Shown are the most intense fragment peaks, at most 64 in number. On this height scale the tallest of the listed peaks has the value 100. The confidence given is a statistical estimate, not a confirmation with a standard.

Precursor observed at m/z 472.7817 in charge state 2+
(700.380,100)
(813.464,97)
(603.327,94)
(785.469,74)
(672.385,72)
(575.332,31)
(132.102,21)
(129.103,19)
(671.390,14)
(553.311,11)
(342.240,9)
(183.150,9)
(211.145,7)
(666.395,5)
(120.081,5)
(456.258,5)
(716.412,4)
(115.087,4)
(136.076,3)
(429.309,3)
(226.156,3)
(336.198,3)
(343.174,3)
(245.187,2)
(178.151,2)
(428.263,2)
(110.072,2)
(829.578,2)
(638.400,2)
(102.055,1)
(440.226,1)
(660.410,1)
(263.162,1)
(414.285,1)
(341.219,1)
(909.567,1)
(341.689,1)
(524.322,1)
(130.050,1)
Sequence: GERLFPLI (likely); else RADLFPIL (unlikely)
Different peptides fit this precursor.
Observed mass: 943.549 Da
Interpreted peaks (first sequence): 700.380 = b6 | 813.464 = b7 | 603.327 = b5 | 785.469 = a7 | 672.385 = a6 | 575.332 = a5 | 132.102 = y1 | 342.240 = y3 | 183.150 = internal-PL-CO | 211.145 = internal-PL | 120.081 = Imm-F | 456.258 = b4 | 343.174 = b3 | 245.187 = y2 | 428.263 = a4 | 102.055 = Imm-E | 341.689 = b6-H2O++

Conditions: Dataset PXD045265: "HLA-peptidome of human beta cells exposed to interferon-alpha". The sample was sourced from Homo sapiens. Sample conditions: strain: ECN90 beta-cell line; material: pancreatic beta cells; treatment: interferon-alpha; fraction: even HPLC fractions pool. Digestion protocol: none (no protease). The spectra were recorded on Q Exactive HF.